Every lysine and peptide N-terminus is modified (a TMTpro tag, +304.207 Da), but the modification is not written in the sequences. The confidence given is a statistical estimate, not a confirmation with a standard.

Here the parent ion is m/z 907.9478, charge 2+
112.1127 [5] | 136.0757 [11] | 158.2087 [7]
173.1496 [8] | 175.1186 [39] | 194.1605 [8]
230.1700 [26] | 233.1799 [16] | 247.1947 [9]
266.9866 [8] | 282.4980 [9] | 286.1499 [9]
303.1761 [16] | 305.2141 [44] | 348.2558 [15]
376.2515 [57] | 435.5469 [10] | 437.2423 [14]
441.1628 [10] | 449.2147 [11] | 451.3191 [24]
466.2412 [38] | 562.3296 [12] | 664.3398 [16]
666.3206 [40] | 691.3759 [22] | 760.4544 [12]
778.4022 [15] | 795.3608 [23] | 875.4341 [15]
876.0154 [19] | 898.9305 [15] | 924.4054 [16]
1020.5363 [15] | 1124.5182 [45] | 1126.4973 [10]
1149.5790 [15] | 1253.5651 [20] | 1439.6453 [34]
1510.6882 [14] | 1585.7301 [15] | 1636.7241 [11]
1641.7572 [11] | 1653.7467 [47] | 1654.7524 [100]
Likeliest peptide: AWESLEEAEYQR - 0.99
Modifications: only the fixed ones | Theoretical neutral mass: 1813.8807 Da | Protein: Spectrin beta chain, erythrocytic (Sptb, P15508) | Position in protein: 395-406 | Precursor neutral mass: 1813.881 Da
Fragment assignments: 175.1186 y1; 303.1761 y2; 466.2412 y3; 666.3206 y5; 795.3608 y6; 924.4054 y7; 1124.5182 y9; 1253.5651 y10; 1439.6453 y11; 376.2515 b1; 562.3296 b2; 691.3759 b3; 778.4022 b4; 1020.5363 b6; 1149.5790 b7; 286.1499 y2-NH3; 449.2147 y3-NH3; 348.2558 a1; 898.9305 prec-H2O++; 136.0757 immonium Y; 305.2141 cleaved tag

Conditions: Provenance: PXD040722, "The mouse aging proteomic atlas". Derived from Mus musculus. Conditions of this sample: strain: C57BL/6J; genotype: wild type; mixed in run: ages 6, 15, 24 and 30 months. The sample was digested using trypsin. Data were collected on Orbitrap Fusion Lumos.